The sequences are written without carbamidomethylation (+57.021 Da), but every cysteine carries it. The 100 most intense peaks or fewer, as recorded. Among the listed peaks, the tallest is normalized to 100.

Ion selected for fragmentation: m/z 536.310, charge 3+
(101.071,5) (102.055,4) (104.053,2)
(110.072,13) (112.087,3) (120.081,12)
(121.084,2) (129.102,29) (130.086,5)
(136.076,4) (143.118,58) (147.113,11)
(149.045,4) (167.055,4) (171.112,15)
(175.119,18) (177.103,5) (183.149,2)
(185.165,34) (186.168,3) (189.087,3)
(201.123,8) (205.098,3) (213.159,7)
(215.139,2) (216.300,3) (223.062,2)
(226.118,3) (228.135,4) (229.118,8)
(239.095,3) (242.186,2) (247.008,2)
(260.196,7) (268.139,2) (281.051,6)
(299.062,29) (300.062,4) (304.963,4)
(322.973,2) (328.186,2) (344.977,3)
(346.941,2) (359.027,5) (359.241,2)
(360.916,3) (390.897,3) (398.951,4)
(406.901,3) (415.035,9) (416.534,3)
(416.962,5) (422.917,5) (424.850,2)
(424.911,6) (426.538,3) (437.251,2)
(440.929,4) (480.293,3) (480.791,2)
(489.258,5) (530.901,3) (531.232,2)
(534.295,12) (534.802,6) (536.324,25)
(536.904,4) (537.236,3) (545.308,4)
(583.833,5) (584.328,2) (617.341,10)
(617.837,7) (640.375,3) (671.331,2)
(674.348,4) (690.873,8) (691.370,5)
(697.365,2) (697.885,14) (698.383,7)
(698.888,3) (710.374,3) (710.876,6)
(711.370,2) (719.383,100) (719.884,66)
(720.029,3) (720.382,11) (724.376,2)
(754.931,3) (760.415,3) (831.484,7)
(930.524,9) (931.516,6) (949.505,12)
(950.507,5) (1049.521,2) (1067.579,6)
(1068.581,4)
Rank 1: VIDIVHGINKEEIK - very strong, 99%
Molecular formula: C72H123N19O22; Calculated monoisotopic mass: 1605.9090 Da; Explained intensity: 24%; Bonds covered: 9 of 13; Species: Anncaliia algerae; Neutral mass: 1605.908 Da; Order not shown by the fragments: V1-I2, N9-E12
Peaks accounted for: 147.113 [y1], 260.196 [y2], 760.415 [y6], 437.251 [y7++], 930.524 [y8], 1067.579 [y9], 534.295 [y9++], 583.833 [y10++], 640.375 [y11++], 697.885 [y12++], 213.159 [b2], 328.186 [b3], 129.102 [y1-H2O], 130.086 [y1-NH3], 242.186 [y2-H2O], 185.165 [a2], 102.055 [imm E], 110.072 [imm H], 186.168 [a2 iso1], 534.802 [y9++ iso1], 698.383 [y12++ iso1], 698.888 [y12++ iso2], 1068.581 [y9 iso1]

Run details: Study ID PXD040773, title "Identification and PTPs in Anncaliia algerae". Sampled organism(s): Anncaliia algerae. Experimental condition: material: purified polar tubes from germinated spores; extract: 2.5% SDS extract. The proteins had been digested by trypsin. Setup: Q Exactive HF, HCD.